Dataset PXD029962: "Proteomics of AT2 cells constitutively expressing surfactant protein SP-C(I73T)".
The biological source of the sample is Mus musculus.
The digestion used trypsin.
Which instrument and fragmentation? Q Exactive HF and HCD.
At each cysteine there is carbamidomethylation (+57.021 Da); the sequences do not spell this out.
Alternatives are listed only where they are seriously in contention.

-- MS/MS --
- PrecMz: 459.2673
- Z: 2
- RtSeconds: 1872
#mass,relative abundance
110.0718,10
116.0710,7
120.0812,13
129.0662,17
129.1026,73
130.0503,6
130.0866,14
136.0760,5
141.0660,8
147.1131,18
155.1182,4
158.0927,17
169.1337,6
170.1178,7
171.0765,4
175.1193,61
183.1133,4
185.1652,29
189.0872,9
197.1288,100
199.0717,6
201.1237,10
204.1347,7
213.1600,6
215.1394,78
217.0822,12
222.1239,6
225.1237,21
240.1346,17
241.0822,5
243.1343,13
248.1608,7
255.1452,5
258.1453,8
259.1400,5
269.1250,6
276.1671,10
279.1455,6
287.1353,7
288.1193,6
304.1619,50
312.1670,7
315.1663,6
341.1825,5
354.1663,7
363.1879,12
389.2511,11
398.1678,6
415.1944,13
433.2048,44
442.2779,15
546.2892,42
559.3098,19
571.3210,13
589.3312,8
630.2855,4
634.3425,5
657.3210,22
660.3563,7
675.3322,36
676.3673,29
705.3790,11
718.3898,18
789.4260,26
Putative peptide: KAFEIGPR
Confidence: 99%
Modified residues: none | Formula: C42H68N12O11 | Explained intensity: 18% | Bonds covered: 6 of 7 | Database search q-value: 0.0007 | Measured neutral mass: 916.520 Da
Fragment matches: y1 +R 175.1193, y4 +IGP 442.2779, y5 +E 571.3210, y6 +F 718.3898, y7 +A 789.4260, b5 589.3312, y1-NH3 158.0927, y2-NH3 255.1452, y3-NH3 312.1670, b2-NH3 183.1133, b6-NH3^2 315.1663, imm F 120.0812